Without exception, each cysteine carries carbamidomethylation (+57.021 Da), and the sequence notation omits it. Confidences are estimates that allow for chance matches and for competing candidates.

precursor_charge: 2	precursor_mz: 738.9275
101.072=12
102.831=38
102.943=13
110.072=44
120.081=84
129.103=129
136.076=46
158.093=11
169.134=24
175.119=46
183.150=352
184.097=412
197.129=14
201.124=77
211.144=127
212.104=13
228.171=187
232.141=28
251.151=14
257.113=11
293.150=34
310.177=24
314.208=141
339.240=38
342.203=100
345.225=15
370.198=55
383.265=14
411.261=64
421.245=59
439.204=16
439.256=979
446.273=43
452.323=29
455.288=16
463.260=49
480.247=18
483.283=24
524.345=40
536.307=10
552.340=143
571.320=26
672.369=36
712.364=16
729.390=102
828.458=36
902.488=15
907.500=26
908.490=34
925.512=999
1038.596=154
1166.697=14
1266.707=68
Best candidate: PIK[Succinyl]IPVGPETLGR
Certainty: probable, 90%
Monoisotopic mass: 1475.8348 Da; Share of listed intensity explained: 73%; Taxon: Mus musculus; Observed mass: 1475.840 Da; Termini: one end was not made by the enzyme; Stretches of unproven order: P1-I2, P8-E9
Annotation:
158.093	y1-NH3
169.134	internal-PV-CO
175.119	y1
183.150	a2
197.129	internal-PV
211.144	b2
232.141	y2
314.208	internal-IK[Succinyl]-CO
342.203	internal-IK[Succinyl]
345.225	y3
411.261	a3
421.245	b3-H2O
439.256	b3
446.273	y4
455.288	internal-IK[Succinyl]I
463.260	y9(2+)
480.247	internal-PVGPE
524.345	a4
552.340	b4
672.369	y6
712.364	y7-NH3
729.390	y7
828.458	y8
907.500	y9-H2O
908.490	y9-NH3
925.512	y9
1038.596	y10
1266.707	y11

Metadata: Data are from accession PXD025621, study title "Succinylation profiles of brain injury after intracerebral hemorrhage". Species sampled: Mus musculus. The sample: strain: C57BL/6; material: brain tissue; treatment: sham (saline injection); time: 3 days after surgery; extract: succinyllysine-enriched peptides. Enzyme: trypsin. Run on Q Exactive HF, fragmented with HCD.